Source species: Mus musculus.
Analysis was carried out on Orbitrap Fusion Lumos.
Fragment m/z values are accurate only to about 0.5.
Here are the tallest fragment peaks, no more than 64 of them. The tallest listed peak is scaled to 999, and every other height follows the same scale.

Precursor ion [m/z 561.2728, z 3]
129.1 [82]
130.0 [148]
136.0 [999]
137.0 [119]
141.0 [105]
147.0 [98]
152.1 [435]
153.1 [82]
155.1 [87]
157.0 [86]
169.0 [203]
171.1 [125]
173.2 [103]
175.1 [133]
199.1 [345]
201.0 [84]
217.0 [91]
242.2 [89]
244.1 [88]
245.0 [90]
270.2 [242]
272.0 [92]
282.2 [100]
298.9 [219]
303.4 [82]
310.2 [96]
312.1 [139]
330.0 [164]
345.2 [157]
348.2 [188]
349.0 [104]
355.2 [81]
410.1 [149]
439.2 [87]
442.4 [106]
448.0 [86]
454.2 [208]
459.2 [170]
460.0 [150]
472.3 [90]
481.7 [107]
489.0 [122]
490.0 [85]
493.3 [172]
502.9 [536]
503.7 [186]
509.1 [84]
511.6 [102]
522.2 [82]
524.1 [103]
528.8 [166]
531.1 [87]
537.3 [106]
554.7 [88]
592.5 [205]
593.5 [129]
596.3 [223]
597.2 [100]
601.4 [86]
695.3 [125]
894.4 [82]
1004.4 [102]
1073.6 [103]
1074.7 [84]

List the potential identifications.
TPALQPS[+79.9663]PDVHNGLR
Confidence in the match: 0.98
Alternative assignments: nothing close

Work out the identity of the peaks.
b3++	136.0
b2	199.1
b3	270.2
y5	596.3
y5++	298.9
y8++	454.2
y6++	348.2
b5-H2O	493.3
y4	459.2
y3	345.2
y1	175.1
y6	695.3
a2	171.1
y10-H3PO4	1073.6
y3++	173.2
y5 M+1	597.2
a3	242.2
y11-H3PO4++	601.4
y10-H3PO4 M+1	1074.7
a4	355.2

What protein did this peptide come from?
Zinc finger CCCH domain-containing protein 11A (Zc3h11a, Q6NZF1), residues 179 to 193.

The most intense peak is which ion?
m/z 136.0 represents b3++, namely the first 3 residues (TPA), charge 2+.

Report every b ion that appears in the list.
b2 and b3.

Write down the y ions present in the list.
y1, y3, y4, y5, y6 and y8.